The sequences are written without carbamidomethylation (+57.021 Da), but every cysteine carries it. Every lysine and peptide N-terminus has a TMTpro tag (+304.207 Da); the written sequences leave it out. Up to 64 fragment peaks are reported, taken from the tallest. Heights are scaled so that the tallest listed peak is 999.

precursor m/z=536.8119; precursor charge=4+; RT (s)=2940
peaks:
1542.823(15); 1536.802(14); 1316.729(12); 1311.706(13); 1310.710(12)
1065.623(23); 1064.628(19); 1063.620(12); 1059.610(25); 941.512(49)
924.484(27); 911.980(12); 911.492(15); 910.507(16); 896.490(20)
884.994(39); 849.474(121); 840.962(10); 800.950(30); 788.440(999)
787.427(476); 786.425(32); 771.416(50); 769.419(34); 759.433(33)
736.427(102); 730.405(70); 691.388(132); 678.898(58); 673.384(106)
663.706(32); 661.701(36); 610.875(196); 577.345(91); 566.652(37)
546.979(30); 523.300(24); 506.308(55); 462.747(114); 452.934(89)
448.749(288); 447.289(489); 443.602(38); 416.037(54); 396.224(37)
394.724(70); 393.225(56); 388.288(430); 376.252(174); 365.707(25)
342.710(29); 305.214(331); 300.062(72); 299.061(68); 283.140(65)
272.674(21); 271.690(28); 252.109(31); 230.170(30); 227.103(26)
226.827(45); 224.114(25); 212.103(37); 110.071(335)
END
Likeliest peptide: AAPEGGHKPNALFAR
Probability: 99%
Calculated mass: 2143.2148 Da; Bond coverage: 12 of 14; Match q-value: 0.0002; Precursor neutral mass: 2143.218 Da
Peak labels: 110.071 immonium H, 212.103 internal PN, 227.103 internal PE, 252.109 internal GGH, 283.140 internal PNA, 305.214 cleaved tag, 376.252 b1, 393.225 y3, 394.724 y7^2, 396.224 internal PNAL, 447.289 b2, 452.934 b8^3, 462.747 b7^2, 506.308 y4, 523.300 b10^3, 546.979 b11^3, 566.652 y13^3, 577.345 y5, 610.875 y8^2, 673.384 b4, 678.898 b8^2, 691.388 y6, 730.405 b5, 736.427 y11^2, 759.433 a6, 769.419 b6-H2O, 771.416 y7-NH3, 787.427 b6, 788.440 y7, 800.950 y12^2, 840.962 y13-NH3^2, 849.474 y13^2, 884.994 y14^2, 896.490 a7, 910.507 internal PEGGHK, 924.484 b7

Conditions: Enzyme used for proteolysis: trypsin. Recorded on Orbitrap Fusion Lumos.